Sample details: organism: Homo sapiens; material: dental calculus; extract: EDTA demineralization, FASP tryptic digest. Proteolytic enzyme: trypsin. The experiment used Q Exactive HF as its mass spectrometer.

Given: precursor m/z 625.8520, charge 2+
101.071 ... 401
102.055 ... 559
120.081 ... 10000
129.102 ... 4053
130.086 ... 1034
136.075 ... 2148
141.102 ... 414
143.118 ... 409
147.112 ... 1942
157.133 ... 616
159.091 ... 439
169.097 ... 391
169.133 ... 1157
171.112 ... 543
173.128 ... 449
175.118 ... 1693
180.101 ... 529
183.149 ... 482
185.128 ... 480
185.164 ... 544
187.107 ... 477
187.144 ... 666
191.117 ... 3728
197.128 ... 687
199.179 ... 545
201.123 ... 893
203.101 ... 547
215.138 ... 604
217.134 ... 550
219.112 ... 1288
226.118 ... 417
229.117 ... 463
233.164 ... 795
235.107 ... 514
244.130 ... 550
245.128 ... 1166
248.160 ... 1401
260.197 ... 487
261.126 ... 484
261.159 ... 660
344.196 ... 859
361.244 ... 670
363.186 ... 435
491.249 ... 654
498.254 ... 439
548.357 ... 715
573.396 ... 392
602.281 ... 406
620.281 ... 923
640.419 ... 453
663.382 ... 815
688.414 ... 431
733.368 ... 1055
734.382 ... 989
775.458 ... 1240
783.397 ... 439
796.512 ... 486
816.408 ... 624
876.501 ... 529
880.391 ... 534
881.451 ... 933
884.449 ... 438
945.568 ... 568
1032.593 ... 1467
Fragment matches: 120.08: imm. F, 129.10: y1-H2O+, 191.12: a2+, 147.11: y1+, 1032.59: y10+, 219.11: b2+, 775.46: y7+, 130.09: y1-NH3+, 361.24: y3+, 945.57: y9+, 260.20: y2+, 688.41: y6+, 573.40: y5+
Likeliest peptide: AFSGLSDVLTIK, probability 0.99
Molecular formula: C57H95N13O18
Calculated monoisotopic mass: 1249.6918 Da
Precursor mass error: -1.9 ppm
Share of listed intensity explained: 44%
Precursor neutral mass: 1249.689 Da
Order taken from the database: A1-F2, G4-L5, V8-L9